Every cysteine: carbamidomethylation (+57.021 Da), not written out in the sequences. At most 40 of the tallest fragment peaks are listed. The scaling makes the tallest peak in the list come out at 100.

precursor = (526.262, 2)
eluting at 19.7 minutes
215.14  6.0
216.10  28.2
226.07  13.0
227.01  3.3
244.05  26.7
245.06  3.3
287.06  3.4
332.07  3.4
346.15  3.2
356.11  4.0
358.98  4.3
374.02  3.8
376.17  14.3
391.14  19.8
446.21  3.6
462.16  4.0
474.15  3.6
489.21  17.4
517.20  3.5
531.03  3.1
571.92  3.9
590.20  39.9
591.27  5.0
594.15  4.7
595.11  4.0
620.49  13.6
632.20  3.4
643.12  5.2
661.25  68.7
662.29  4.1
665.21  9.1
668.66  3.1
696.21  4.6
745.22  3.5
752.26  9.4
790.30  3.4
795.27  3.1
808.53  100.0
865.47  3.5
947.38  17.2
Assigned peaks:
244.05 → y3 +APG
489.21 → y6 +TSG
590.20 → y7 +T
661.25 → y8 +A
391.14 → b3 +FRS
462.16 → b4 +A
376.17 → b7(2+) +TTS
808.53 → b8 +G
226.07 → y3-18
287.06 → b2-17
790.30 → b8-18
517.20 → prec-18(2+)
591.27 → y7+i
662.29 → y8+i
Peptide candidates:
1. FRSATTSGAPG - 90%
PTMs: none; Molecular formula: C44H70N14O16; Calculated monoisotopic mass: 1050.5094 Da; Matched intensity: 67%; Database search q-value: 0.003; Protein: Ral GTPase-activating protein subunit alpha-2 (RALGAPA2, Q2PPJ7); Protein positions: 711-721; Taxon: Homo sapiens; Peptide ends: one end was not made by the enzyme; Order taken from the database: F1-S3, T6-S7, A9-G11

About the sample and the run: Material from Homo sapiens was analysed. The protein sample was treated with trypsin for digestion. Data were collected on Orbitrap Fusion Lumos. Expect fragment mass errors of up to 0.5 m/z.